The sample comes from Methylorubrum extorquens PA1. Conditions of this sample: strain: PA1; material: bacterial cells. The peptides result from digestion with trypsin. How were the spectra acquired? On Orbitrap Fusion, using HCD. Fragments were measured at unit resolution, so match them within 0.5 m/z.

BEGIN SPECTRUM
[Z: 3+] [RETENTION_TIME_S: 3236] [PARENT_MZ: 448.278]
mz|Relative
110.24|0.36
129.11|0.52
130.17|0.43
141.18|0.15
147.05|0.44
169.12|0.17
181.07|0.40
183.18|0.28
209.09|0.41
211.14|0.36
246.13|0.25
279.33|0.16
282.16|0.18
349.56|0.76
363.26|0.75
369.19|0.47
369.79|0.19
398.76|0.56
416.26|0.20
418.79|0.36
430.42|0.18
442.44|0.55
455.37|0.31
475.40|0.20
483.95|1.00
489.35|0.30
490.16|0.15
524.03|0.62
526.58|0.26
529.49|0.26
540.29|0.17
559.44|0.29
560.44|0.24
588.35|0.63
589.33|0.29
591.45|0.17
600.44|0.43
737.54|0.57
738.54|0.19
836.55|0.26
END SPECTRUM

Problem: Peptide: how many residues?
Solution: Its length is 13 residues.

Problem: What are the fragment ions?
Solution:
y1 +K 147.05
y2 +V 246.13
y4 +GI 416.26
y5 +L 529.49
y6 +A 600.44
y7 +H 737.54
y7²⁺ 369.19
y8 +V 836.55
y8²⁺ 418.79
y9²⁺ +L 475.40
y10²⁺ +P 524.03
y11²⁺ +A 559.44
y1-H2O 129.11
b3-H2O 279.33
b5-H2O 489.35
b11-H2O²⁺ 540.29
precursor-H2O³⁺ 442.44
imm. H 110.24
y7 isotope 738.54

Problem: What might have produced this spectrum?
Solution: QPAPLVHALGIVK
Estimated probability: 0.99

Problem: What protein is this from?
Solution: Fumarate hydratase class II (fumC, A0AAX3W8Y6), residues 47 to 59.

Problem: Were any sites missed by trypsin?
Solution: None.